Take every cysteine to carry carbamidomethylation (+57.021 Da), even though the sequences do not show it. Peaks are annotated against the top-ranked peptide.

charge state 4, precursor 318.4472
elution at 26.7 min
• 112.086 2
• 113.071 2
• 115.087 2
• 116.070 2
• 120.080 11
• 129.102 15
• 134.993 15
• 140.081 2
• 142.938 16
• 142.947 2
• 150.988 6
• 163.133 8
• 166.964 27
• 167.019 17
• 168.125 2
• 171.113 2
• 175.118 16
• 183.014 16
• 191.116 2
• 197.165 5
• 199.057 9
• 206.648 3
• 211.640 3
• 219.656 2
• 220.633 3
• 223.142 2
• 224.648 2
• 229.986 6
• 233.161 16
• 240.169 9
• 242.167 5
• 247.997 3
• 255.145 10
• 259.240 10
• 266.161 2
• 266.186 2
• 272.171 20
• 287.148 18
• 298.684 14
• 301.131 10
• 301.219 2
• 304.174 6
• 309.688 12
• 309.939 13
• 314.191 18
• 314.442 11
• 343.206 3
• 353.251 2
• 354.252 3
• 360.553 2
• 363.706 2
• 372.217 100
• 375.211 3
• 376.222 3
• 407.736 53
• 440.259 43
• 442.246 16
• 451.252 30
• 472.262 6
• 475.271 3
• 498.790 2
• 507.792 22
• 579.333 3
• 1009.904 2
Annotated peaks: {"175.118": "y1 +R", "272.171": "y2 +P", "343.206": "y3 +A", "440.259": "y4 +P", "220.633": "y4++", "298.684": "y5++ +R", "372.217": "y6++ +F", "407.736": "y7++ +A", "451.252": "y8++ +S", "507.792": "y9++ +L", "129.102": "b2++ +KK", "255.145": "y2-NH3", "579.333": "y5-NH3", "363.706": "y6-NH3++", "442.246": "y8-H2O++", "498.790": "y9-H2O++", "240.169": "b2-NH3", "353.251": "b3-NH3", "314.191": "precursor-NH3++++", "304.174": "int FR", "375.211": "int AFR", "472.262": "int AFRP", "112.086": "immonium R-NH3", "120.080": "immonium F", "314.442": "precursor-NH3++++ isotope"}
Proposed sequence: KKLSAFRPAPR (confidence 99%)
Elemental formula: C58H99N19O13
Backbone bonds with an ion: 9 of 10
Source protein: Pyrroline-5-carboxylate reductase 1, mitochondrial (PYCR1, P32322)
Organism: Homo sapiens

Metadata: Organism(s): Homo sapiens. These are HCD spectra.